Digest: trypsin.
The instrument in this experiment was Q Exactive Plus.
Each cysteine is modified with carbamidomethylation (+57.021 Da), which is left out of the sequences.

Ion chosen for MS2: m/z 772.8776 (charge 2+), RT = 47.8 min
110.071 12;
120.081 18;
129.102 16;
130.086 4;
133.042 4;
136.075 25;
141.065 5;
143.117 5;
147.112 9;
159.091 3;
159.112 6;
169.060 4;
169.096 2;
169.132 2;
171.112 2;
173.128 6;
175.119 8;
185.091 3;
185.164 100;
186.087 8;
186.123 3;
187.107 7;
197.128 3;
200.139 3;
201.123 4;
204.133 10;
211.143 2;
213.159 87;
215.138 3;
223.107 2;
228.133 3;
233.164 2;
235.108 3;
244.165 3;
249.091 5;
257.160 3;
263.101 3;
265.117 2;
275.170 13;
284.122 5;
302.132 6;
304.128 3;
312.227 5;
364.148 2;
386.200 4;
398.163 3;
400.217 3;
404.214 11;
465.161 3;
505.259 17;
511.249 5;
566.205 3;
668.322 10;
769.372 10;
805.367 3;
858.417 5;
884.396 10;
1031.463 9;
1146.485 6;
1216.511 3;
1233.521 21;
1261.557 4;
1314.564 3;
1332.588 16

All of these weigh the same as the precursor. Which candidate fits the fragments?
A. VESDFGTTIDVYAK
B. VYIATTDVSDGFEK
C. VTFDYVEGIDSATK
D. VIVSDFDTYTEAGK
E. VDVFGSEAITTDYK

D (VIVSDFDTYTEAGK). b and y ions matched: 1 for A, 1 for B, 2 for C, 14 for D and 2 for E.

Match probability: 99%
Explained peaks: 120.081 imm(F), 129.102 y1-H2O+, 130.086 y1-NH3+, 136.075 imm(Y), 147.112 y1+, 185.164 a2+, 186.123 y2-H2O+, 187.107 y2-NH3+, 204.133 y2+, 213.159 b2+, 235.108 internal DF-CO, 257.160 y3-H2O+, 263.101 internal DF, 265.117 internal TY, 275.170 y3+, 284.122 internal VSD-H2O, 302.132 internal VSD, 312.227 b3+, 364.148 internal FDT, 386.200 y4-H2O+, 404.214 y4+, 465.161 internal SDFD, 505.259 y5+, 668.322 y6+, 769.372 y7+, 884.396 y8+, 1031.463 y9+, 1146.485 y10+, 1233.521 y11+, 1332.588 y12+